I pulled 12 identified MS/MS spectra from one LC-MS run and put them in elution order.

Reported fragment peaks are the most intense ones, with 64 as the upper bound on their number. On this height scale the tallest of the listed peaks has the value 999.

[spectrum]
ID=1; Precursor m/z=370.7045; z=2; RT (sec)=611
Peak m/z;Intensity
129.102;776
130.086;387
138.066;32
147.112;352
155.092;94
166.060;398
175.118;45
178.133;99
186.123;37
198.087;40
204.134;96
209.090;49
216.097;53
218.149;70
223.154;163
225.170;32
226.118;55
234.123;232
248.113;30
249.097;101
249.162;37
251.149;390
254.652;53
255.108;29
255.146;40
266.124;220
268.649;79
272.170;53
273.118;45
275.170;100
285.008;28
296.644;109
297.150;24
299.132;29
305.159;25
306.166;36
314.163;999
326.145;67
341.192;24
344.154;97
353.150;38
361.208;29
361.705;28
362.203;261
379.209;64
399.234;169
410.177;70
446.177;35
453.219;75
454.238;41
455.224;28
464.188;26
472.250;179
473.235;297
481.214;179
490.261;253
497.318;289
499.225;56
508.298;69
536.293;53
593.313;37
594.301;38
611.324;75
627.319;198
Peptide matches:
* IHQSGAK - 99%
Mods: none | Explained intensity: 62% | Cleavages seen: 6 of 6 | Protein's organism: Mus musculus | Residues the ladder does not order: none
Fragment matches: y1-H2O = 129.102 | y1-NH3 = 130.086 | y1 = 147.112 | int(QS-H2O) = 198.087 | int(QS) = 216.097 | y2 = 218.149 | a2 = 223.154 | b2 = 251.149 | int(QSG-H2O) = 255.108 | int(HQ) = 266.124 | int(QSG) = 273.118 | y3 = 275.170 | y6-H2O++ = 305.159 | y6++ = 314.163 | int(QSGA) = 344.154 | y4 = 362.203 | b3 = 379.209 | int(HQSG) = 410.177 | y5-H2O = 472.250 | y5-NH3 = 473.235 | y5 = 490.261 | b6 = 594.301 | y6 = 627.319

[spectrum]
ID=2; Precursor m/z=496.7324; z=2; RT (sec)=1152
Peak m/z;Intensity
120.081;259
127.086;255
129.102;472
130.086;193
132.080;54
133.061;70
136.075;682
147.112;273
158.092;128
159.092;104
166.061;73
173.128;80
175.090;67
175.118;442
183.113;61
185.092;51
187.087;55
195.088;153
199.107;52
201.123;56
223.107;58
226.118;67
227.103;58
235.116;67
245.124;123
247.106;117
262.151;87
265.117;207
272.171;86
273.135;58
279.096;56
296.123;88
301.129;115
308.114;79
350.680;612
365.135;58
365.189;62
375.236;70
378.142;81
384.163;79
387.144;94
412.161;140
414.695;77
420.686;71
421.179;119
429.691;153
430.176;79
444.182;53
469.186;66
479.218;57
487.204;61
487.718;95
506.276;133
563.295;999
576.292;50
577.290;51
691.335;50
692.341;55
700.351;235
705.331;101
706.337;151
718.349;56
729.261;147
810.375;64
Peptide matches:
* EYHGMISR - 99%
Mods: none | Explained intensity: 50% | Cleavages seen: 6 of 7 | Protein's organism: Mus musculus | Residues the ladder does not order: E1-Y2
Fragment matches: Y immonium = 136.075 | y1-NH3 = 158.092 | int(IS-CO) = 173.128 | y1 = 175.118 | int(IS-H2O) = 183.113 | int(HG) = 195.088 | int(IS) = 201.123 | y2-NH3 = 245.124 | y2 = 262.151 | a2 = 265.117 | int(YH-CO) = 273.135 | int(YH) = 301.129 | y6++ = 350.680 | y3 = 375.236 | b3-H2O = 412.161 | b3 = 430.176 | b4-H2O = 469.186 | y4 = 506.276 | y5 = 563.295 | y6 = 700.351

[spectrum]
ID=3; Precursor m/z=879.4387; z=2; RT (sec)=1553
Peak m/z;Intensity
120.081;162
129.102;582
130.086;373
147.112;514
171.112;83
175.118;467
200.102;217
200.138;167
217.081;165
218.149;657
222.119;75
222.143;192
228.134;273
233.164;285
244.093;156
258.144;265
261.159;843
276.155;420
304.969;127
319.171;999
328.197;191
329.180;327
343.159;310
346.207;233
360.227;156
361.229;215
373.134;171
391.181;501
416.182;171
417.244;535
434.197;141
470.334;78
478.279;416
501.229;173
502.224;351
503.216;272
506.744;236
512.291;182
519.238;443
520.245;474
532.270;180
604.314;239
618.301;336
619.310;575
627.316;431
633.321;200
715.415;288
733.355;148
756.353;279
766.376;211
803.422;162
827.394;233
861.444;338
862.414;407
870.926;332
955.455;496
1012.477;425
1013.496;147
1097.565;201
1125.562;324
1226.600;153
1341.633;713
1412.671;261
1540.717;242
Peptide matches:
* RQVQDEAQGLTDAQAK - 99%
Mods: none | Explained intensity: 46% | Cleavages seen: 12 of 15 | Protein's organism: Mus musculus | Residues the ladder does not order: R1-Q4
Fragment matches: y1-H2O = 129.102 | y1-NH3 = 130.086 | y1 = 147.112 | y2-H2O = 200.138 | y2 = 218.149 | y3-H2O = 328.197 | y3-NH3 = 329.180 | int(VQD) = 343.159 | y3 = 346.207 | int(QDE) = 373.134 | y4 = 417.244 | b9++ = 506.744 | b4 = 512.291 | y5 = 532.270 | b5 = 627.316 | y6 = 633.321 | b6 = 756.353 | y8 = 803.422 | b7 = 827.394 | p-NH3++ = 870.926 | b8 = 955.455 | b9 = 1012.477 | a10 = 1097.565 | b10 = 1125.562 | b11 = 1226.600 | b12 = 1341.633 | b13 = 1412.671 | b14 = 1540.717

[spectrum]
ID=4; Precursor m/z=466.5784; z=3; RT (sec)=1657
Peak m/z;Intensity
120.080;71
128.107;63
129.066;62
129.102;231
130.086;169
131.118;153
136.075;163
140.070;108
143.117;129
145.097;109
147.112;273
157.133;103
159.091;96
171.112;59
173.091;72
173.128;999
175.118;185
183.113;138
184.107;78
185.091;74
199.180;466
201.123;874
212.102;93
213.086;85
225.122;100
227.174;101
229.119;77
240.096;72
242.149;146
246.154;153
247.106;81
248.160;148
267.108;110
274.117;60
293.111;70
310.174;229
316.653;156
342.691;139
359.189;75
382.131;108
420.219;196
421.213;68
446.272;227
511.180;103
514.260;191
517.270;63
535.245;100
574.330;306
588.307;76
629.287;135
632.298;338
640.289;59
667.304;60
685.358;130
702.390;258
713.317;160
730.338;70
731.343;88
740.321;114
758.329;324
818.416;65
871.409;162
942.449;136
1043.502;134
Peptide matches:
* ILQTAIEDHETK - 99%
Mods: none | Explained intensity: 27% | Cleavages seen: 9 of 11 | Residues the ladder does not order: H9-E10
Fragment matches: y1-H2O = 129.102 | y1-NH3 = 130.086 | y1 = 147.112 | a2 = 199.180 | b2 = 227.174 | y2 = 248.160 | y3-H2O = 359.189 | int(EDHE) = 511.180 | y4 = 514.260 | y5 = 629.287 | y6-H2O = 740.321 | y6 = 758.329 | y7 = 871.409 | y8 = 942.449 | y9 = 1043.502

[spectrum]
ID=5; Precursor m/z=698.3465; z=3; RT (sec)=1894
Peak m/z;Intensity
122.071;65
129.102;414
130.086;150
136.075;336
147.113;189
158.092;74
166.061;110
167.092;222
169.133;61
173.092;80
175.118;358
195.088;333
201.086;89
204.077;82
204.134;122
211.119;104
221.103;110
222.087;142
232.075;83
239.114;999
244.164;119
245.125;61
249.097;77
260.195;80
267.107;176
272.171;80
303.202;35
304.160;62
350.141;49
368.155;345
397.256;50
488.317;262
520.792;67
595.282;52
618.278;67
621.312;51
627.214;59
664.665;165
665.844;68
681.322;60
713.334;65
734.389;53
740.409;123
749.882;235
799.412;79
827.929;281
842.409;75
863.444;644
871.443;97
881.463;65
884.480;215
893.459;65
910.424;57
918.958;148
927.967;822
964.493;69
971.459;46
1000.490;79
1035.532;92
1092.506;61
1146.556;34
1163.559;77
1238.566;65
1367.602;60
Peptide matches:
* THEAGVGQSGERPPSDLISR - 90%
Mods: none | Explained intensity: 57% | Cleavages seen: 10 of 19 | Protein's organism: Mus musculus | Residues the ladder does not order: G7-E11, P13-D16, L17-S19
Fragment matches: y1-NH3 = 158.092 | int(EA-CO) = 173.092 | y1 = 175.118 | int(EA) = 201.086 | a2 = 211.119 | b2-H2O = 221.103 | b2 = 239.114 | y2-NH3 = 245.125 | int(HE-H2O) = 249.097 | int(HE) = 267.107 | b3-H2O = 350.141 | b3 = 368.155 | y4 = 488.317 | y9++ = 520.792 | b6 = 595.282 | y19+++ = 664.665 | y14++ = 749.882 | y15++ = 799.412 | y16++ = 827.929 | y17++ = 863.444 | y8 = 884.480 | y18-H2O++ = 918.958 | y18++ = 927.967

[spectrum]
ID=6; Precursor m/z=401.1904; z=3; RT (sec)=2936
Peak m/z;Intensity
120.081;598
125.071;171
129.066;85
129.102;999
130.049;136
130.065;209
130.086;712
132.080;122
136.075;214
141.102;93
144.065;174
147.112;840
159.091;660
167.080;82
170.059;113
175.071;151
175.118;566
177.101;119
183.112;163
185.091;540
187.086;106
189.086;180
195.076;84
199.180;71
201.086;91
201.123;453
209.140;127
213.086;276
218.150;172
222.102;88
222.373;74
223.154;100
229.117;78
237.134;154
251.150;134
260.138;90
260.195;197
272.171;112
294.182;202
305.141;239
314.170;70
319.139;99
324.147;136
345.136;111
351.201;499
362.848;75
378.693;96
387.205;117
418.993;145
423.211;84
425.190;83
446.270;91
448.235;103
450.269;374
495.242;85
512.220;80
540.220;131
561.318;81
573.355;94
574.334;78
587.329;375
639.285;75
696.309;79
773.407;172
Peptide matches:
* DPDTWHVGFK - 99%
Mods: none | Explained intensity: 57% | Cleavages seen: 8 of 9 | Protein's organism: Mus musculus | Residues the ladder does not order: D3-T4
Fragment matches: F immonium = 120.081 | y1-H2O = 129.102 | y1-NH3 = 130.086 | y1 = 147.112 | W immonium = 159.091 | a2 = 185.091 | b2-H2O = 195.076 | int(HV-CO) = 209.140 | b2 = 213.086 | int(HV) = 237.134 | y2 = 294.182 | int(WH) = 324.147 | y3 = 351.201 | y9+++ = 362.848 | y6-NH3++ = 378.693 | y6++ = 387.205 | int(WHV) = 423.211 | int(TWH) = 425.190 | y4 = 450.269 | y8++ = 495.242 | int(DTWH) = 540.220 | y5 = 587.329 | y6 = 773.407

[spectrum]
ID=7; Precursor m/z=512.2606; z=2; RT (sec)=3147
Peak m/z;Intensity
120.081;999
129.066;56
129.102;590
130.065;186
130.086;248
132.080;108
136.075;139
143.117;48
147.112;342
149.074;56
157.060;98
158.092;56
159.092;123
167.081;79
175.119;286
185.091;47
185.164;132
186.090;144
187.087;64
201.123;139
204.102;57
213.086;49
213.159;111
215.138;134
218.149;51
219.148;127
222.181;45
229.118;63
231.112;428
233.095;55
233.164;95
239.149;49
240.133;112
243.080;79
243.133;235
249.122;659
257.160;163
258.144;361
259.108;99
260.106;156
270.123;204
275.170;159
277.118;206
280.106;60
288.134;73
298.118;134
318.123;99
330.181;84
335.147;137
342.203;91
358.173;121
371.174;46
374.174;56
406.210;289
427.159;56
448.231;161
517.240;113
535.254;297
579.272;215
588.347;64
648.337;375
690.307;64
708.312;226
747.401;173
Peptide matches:
* EFVLEMQK - 99%
Mods: none | Explained intensity: 58% | Cleavages seen: 6 of 7 | Protein's organism: Mus musculus | Residues the ladder does not order: E1-F2
Fragment matches: F immonium = 120.081 | y1-H2O = 129.102 | y1-NH3 = 130.086 | y1 = 147.112 | int(VL-CO) = 185.164 | int(VL) = 213.159 | int(LE-CO) = 215.138 | int(LE) = 243.133 | a2 = 249.122 | y2-H2O = 257.160 | y2-NH3 = 258.144 | b2-H2O = 259.108 | int(MQ) = 260.106 | y2 = 275.170 | b2 = 277.118 | int(VLE) = 342.203 | b3-H2O = 358.173 | int(LEM) = 374.174 | y3 = 406.210 | y4-H2O = 517.240 | y4 = 535.254 | y5 = 648.337 | y6 = 747.401

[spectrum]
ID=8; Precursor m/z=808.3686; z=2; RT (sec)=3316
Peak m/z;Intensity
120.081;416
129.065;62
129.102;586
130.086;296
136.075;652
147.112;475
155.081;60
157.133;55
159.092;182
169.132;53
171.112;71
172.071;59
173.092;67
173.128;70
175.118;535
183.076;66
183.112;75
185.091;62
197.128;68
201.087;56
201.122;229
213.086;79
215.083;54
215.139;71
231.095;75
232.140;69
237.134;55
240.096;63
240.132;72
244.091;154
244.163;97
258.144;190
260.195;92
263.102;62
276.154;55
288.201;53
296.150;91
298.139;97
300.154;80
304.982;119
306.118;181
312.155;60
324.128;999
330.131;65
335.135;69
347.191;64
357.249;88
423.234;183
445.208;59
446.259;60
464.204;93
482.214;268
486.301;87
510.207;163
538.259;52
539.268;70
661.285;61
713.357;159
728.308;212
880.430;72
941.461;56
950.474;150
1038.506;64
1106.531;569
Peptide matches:
* EGHWPEAFSEVAEK - 99%
Mods: none | Explained intensity: 49% | Cleavages seen: 7 of 13 | Protein's organism: Mus musculus | Residues the ladder does not order: E1-H3, P5-E6, A7-E10
Fragment matches: F immonium = 120.081 | y1-H2O = 129.102 | y1-NH3 = 130.086 | y1 = 147.112 | W immonium = 159.092 | y2-H2O = 258.144 | y2 = 276.154 | int(PEA) = 298.139 | int(EVA) = 300.154 | b3-H2O = 306.118 | b3 = 324.128 | y3 = 347.191 | int(PEAF) = 445.208 | y4 = 446.259 | a4 = 482.214 | b4 = 510.207 | y8 = 880.430 | y10 = 1106.531

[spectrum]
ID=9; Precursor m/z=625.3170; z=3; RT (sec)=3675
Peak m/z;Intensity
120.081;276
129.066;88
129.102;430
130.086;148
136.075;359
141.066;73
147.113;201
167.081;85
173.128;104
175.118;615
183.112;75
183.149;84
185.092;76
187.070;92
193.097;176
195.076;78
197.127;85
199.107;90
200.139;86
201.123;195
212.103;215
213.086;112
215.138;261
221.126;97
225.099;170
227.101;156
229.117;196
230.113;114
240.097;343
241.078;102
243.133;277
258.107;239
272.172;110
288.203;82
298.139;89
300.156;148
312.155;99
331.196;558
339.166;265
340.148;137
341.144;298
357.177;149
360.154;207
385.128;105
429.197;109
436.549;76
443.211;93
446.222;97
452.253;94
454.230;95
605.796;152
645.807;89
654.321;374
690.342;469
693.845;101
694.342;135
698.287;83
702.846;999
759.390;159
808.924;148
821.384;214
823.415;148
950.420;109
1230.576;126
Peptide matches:
* QEVLPPPIDREYFDR - 99%
Mods: none | Explained intensity: 45% | Cleavages seen: 7 of 14 | Residues the ladder does not order: Q1-E2, P7-D9, R10-D14
Fragment matches: F immonium = 120.081 | Y immonium = 136.075 | y1 = 175.118 | int(EV-CO) = 201.123 | int(EV) = 229.117 | a2 = 230.113 | b2-H2O = 240.097 | b2-NH3 = 241.078 | b2 = 258.107 | b3-H2O = 339.166 | b3-NH3 = 340.148 | b3 = 357.177 | y6++ = 443.211 | b4-H2O = 452.253 | y9++ = 605.796 | y10-NH3++ = 645.807 | y10++ = 654.321 | y11-H2O++ = 693.845 | y11-NH3++ = 694.342 | y11++ = 702.846 | y12++ = 759.390 | y13++ = 808.924
Likely also present: ADIEMPFDPSK (2+, m/z 625.29): y1 = 147.113 | b2 = 187.070 | b3 = 300.156 | y3 = 331.196 | b4 = 429.197 | y4 = 446.222 | y6 = 690.342 | y7 = 821.384 | y8 = 950.420

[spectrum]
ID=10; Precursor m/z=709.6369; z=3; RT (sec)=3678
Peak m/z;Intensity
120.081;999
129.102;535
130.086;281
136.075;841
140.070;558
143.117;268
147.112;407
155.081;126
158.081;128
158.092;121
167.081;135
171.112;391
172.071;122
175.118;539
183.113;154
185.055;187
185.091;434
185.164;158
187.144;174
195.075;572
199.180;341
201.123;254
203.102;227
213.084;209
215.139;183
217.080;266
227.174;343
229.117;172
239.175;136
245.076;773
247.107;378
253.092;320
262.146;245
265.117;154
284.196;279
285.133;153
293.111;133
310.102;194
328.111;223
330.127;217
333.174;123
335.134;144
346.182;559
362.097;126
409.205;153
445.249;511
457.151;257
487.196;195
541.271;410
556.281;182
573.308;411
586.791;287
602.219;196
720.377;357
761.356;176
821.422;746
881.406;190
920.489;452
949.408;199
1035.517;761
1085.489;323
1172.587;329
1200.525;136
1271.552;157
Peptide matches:
* ETDEMDSFHDVTFQVGNR - 99%
Mods: none | Explained intensity: 36% | Cleavages seen: 10 of 17 | Protein's organism: Mus musculus | Residues the ladder does not order: E1-M5, D6-F8, G16-N17
Fragment matches: F immonium = 120.081 | y1-NH3 = 158.092 | y1 = 175.118 | a2 = 203.102 | b2-H2O = 213.084 | b3-H2O = 328.111 | y3 = 346.182 | y4 = 445.249 | b4-H2O = 457.151 | y5-NH3 = 556.281 | y5 = 573.308 | y10++ = 586.791 | y6 = 720.377 | y13++ = 761.356 | y7 = 821.422 | y8 = 920.489 | y9 = 1035.517

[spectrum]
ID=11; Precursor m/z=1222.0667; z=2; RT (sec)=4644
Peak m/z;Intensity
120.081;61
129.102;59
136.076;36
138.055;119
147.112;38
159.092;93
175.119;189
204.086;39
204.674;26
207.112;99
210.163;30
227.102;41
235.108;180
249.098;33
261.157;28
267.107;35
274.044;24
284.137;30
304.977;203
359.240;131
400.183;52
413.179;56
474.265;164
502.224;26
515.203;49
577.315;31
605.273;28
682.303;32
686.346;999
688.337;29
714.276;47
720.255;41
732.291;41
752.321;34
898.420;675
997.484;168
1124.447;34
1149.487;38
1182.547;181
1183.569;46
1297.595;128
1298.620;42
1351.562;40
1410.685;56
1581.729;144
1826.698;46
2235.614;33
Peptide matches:
* SFLGNDDIGNLDGQVPDPDDLAR - 90%
Mods: none | Explained intensity: 66% | Cleavages seen: 10 of 22 | Protein's organism: Mus musculus | Residues the ladder does not order: S1-F2, L3-I8, G9-N10, D12-Q14, P16-D17, P18-D19, L21-A22
Fragment matches: F immonium = 120.081 | y1 = 175.119 | a2 = 207.112 | b2 = 235.108 | int(FL) = 261.157 | y3 = 359.240 | int(LGND) = 400.183 | y4 = 474.265 | b5-NH3 = 502.224 | y6 = 686.346 | b7-NH3 = 732.291 | y8 = 898.420 | y9 = 997.484 | y12 = 1297.595 | y13 = 1410.685 | y15 = 1581.729

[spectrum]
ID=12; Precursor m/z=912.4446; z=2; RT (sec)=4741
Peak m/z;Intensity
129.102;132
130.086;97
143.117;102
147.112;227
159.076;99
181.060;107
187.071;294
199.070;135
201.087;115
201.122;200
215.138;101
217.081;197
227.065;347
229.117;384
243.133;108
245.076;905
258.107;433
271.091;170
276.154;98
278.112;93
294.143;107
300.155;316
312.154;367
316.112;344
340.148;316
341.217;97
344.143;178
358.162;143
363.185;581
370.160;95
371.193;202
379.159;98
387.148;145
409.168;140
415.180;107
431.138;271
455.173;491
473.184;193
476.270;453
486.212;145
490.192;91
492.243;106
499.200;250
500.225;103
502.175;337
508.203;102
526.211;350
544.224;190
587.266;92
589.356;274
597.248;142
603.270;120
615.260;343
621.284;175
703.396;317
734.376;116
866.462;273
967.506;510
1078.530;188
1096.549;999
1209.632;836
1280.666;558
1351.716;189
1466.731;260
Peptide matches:
* EDIDAAIETYNLLSEK - 99%
Mods: none | Explained intensity: 79% | Cleavages seen: 14 of 15 | Protein's organism: Mus musculus | Residues the ladder does not order: E1-D2
Fragment matches: y1-H2O = 129.102 | y1-NH3 = 130.086 | y1 = 147.112 | int(DA-CO) = 159.076 | int(DA) = 187.071 | int(LS) = 201.122 | int(IE-CO) = 215.138 | a2 = 217.081 | b2-H2O = 227.065 | int(DI) = 229.117 | int(IE) = 243.133 | b2 = 245.076 | int(DAA) = 258.107 | y2 = 276.154 | int(YN) = 278.112 | int(IDA) = 300.155 | b3-H2O = 340.148 | int(NLL) = 341.217 | int(DID) = 344.143 | b3 = 358.162 | y3 = 363.185 | int(IDAA) = 371.193 | int(TYN) = 379.159 | int(DIDA) = 415.180 | b4-H2O = 455.173 | b4 = 473.184 | y4 = 476.270 | int(TYNL) = 492.243 | int(ETYN) = 508.203 | b5-H2O = 526.211 | b5 = 544.224 | a6 = 587.266 | y5 = 589.356 | b6-H2O = 597.248 | b6 = 615.260 | y6 = 703.396 | y7 = 866.462 | y8 = 967.506 | y9-H2O = 1078.530 | y9 = 1096.549 | y10 = 1209.632 | y11 = 1280.666 | y12 = 1351.716 | y13 = 1466.731

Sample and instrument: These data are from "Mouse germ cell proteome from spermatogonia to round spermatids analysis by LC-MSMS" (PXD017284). Sampled organism(s): Mus musculus. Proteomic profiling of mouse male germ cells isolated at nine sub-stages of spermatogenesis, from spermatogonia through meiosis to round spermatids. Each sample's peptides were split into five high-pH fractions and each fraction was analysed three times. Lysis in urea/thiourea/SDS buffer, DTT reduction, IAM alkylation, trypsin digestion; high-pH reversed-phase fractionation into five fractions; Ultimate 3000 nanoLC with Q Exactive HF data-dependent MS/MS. Recorded for this sample: material: male germ cells; fraction: fraction 1. Proteins were subjected to digestion with trypsin. How were the spectra acquired? On Q Exactive HF, using HCD.